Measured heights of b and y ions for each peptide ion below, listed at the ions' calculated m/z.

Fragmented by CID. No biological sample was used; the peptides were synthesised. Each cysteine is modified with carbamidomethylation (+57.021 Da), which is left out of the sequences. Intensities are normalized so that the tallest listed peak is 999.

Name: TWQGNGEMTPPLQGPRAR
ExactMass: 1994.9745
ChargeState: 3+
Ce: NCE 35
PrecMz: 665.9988
MZ: [288.134, 416.193, 447.767, 473.214, 496.293, 546.817, 556.331, 587.257, 612.338, 644.279, 676.859, 705.370, 762.391, 773.321, 790.902, 854.931, 875.920, 904.362, 911.439, 991.580, 1005.409]
h: [170, 40, 10, 20, 250, 120, 20, 30, 170, 60, 50, 130, 80, 20, 599, 999, 10, 20, 10, 20, 30]
ann: ["b2", "b3", "y8^2", "b4", "y9^2", "y10^2", "y5", "b5", "y11^2", "b6", "y12^2", "y13^2", "y14^2", "b7", "y15^2", "y16^2", "b16^2", "b8", "b17^2", "y9", "b9"]

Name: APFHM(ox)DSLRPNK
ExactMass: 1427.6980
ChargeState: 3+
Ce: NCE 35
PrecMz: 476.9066
MZ: [169.097, 316.166, 358.208, 401.663, 415.230, 453.224, 458.205, 488.748, 514.310, 536.256, 557.277, 600.260, 627.394, 630.811, 641.803, 679.338, 714.426, 715.287]
h: [30, 20, 270, 10, 30, 999, 30, 50, 10, 20, 400, 20, 20, 619, 180, 130, 10, 90]
ann: ["b2", "b3", "y3", "b7^2", "y7^2", "b4", "b8^2", "y8^2", "y4", "b9^2", "y9^2", "b5", "y5", "y10^2", "b11^2", "y11^2", "y6", "b6"]

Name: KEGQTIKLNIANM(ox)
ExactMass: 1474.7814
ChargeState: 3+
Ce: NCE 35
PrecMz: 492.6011
MZ: [166.053, 280.096, 315.166, 329.182, 351.133, 393.229, 443.225, 449.771, 464.217, 506.793, 544.273, 563.335, 581.318, 598.854, 655.875, 657.357, 674.350, 691.344, 819.439]
h: [70, 200, 20, 30, 60, 30, 20, 50, 50, 60, 30, 300, 10, 569, 999, 539, 30, 30, 20]
ann: ["y1", "y2", "b3", "b6^2", "y3", "b7^2", "b4", "b8^2", "y4", "b9^2", "b5", "b10^2", "y10^2", "b11^2", "b12^2", "b6", "y12^2", "y6", "y7"]

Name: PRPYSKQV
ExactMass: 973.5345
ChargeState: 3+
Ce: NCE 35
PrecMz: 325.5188
MZ: [118.086, 127.584, 246.145, 254.161, 257.642, 301.158, 361.198, 365.206, 374.240, 429.235, 439.248, 461.272, 514.277, 601.309]
h: [48, 16, 143, 476, 48, 143, 999, 159, 63, 270, 396, 127, 16, 32]
ann: ["y1", "b2^2", "y2", "b2", "b4^2", "b5^2", "y6^2", "b6^2", "y3", "b7^2", "y7^2", "y4", "b4", "b5"]

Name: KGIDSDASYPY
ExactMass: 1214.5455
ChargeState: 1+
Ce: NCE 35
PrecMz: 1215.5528
MZ: [414.235, 501.267, 616.294, 687.331, 774.363, 937.426, 1034.479]
h: [30, 20, 80, 60, 90, 999, 40]
ann: ["b4", "b5", "b6", "b7", "b8", "b9", "b10"]

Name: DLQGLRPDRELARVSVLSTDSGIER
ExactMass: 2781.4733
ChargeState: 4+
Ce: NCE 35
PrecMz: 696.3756
MZ: [474.267, 507.615, 526.286, 561.299, 569.648, 577.979, 582.299, 590.807, 602.671, 630.013, 631.833, 640.366, 647.349, 668.355, 669.376, 676.326, 682.868, 683.383, 700.706, 703.059, 709.884, 741.401, 745.402, 760.918, 770.412, 777.374, 780.436, 789.419, 790.435, 801.944, 809.442, 810.452, 827.114, 852.128, 853.968, 864.406, 866.465, 870.128, 895.463, 903.503, 960.045, 977.490, 1183.625, 1185.148]
h: [30, 20, 50, 350, 30, 10, 10, 30, 30, 579, 60, 70, 20, 999, 60, 90, 30, 40, 10, 150, 10, 549, 30, 10, 70, 60, 40, 190, 40, 60, 50, 10, 70, 60, 10, 120, 90, 130, 220, 20, 20, 30, 40, 10]
ann: ["y4", "b13^3", "b9^2", "y5", "b15^3", "y16^3", "y11^2", "b10^2", "b16^3", "y17^3", "y12^2", "b17^3", "b11^2", "y18^3", "b18^3", "y6", "b12^2", "b6", "y19^3", "b19^3", "y13^2", "b20^3", "y14^2", "b13^2", "b21^3", "y7", "b7", "b22^3", "y21^3", "y15^2", "y22^3", "b14^2", "b23^3", "y23^3", "b15^2", "y8", "y16^2", "b24^3", "b8", "b16^2", "b17^2", "y9", "b22^2", "y21^2"]

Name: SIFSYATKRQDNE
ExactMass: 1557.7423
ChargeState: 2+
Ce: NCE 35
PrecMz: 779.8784
MZ: [262.103, 348.192, 435.224, 481.239, 505.189, 527.788, 562.770, 591.817, 598.287, 606.286, 649.330, 661.290, 669.324, 679.820, 706.352, 736.362, 770.372, 789.385, 890.433, 898.467, 961.470, 1054.568, 1124.533, 1182.627, 1211.565, 1297.654, 1358.634]
h: [20, 40, 30, 30, 30, 20, 130, 40, 40, 240, 999, 340, 30, 849, 230, 70, 100, 120, 360, 20, 420, 130, 170, 30, 170, 60, 90]
ann: ["y2", "b3", "b4", "y8^2", "y4", "b9^2", "y9^2", "b10^2", "b5", "y10^2", "b11^2", "y5", "b6", "y11^2", "b12^2", "y12^2", "b7", "y6", "y7", "b8", "y8", "b9", "y9", "b10", "y10", "b11", "y11"]

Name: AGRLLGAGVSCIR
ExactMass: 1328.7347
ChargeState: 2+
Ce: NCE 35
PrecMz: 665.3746
MZ: [284.682, 285.167, 288.203, 320.200, 348.711, 381.700, 398.251, 410.211, 441.761, 448.234, 466.753, 511.335, 521.777, 523.295, 535.266, 568.357, 578.319, 601.345, 629.856, 634.334, 639.394, 691.356, 696.415, 762.393, 795.484, 819.414, 882.516, 932.498, 1042.546, 1045.582, 1155.630, 1201.683]
h: [10, 240, 60, 10, 10, 130, 100, 20, 40, 80, 70, 130, 40, 40, 210, 70, 40, 170, 130, 300, 170, 370, 110, 250, 250, 999, 130, 539, 190, 519, 210, 10]
ann: ["b6^2", "b3", "y2", "b7^2", "b8^2", "y7^2", "b4", "y8^2", "b10^2", "y3", "y9^2", "b5", "b11^2", "y10^2", "y4", "b6", "b12^2", "y11^2", "y12^2", "y5", "b7", "y6", "b8", "y7", "b9", "y8", "b10", "y9", "b11", "y10", "b12", "y11"]

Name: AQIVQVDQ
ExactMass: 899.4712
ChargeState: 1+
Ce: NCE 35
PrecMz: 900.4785
MZ: [313.187, 361.172, 412.255, 489.230, 540.314, 588.299, 639.382, 701.383, 754.409, 829.441]
h: [60, 20, 160, 290, 240, 180, 999, 120, 689, 20]
ann: ["b3", "y3", "b4", "y4", "b5", "y5", "b6", "y6", "b7", "y7"]

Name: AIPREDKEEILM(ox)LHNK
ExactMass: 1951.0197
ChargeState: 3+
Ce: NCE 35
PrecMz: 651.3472
MZ: [261.156, 386.213, 398.215, 405.727, 438.282, 442.755, 470.248, 507.276, 511.299, 534.770, 567.325, 571.797, 591.312, 635.845, 658.334, 682.352, 693.358, 721.371, 757.880, 771.418, 777.913, 810.447, 835.930, 846.443, 884.502, 903.464, 939.489, 940.999, 1013.545, 1068.532, 1142.587]
h: [166, 17, 100, 33, 17, 133, 117, 50, 133, 166, 83, 67, 100, 150, 83, 150, 50, 67, 17, 366, 100, 216, 33, 549, 999, 300, 50, 17, 100, 33, 17]
ann: ["y2", "y6^2", "y3", "b7^2", "b4", "y7^2", "b8^2", "y8^2", "y4", "b9^2", "b5", "y9^2", "b10^2", "y10^2", "y5", "b6", "y11^2", "b12^2", "y12^2", "y6", "b13^2", "b7", "y13^2", "b14^2", "y7", "b15^2", "b8", "y15^2", "y8", "b9", "y9"]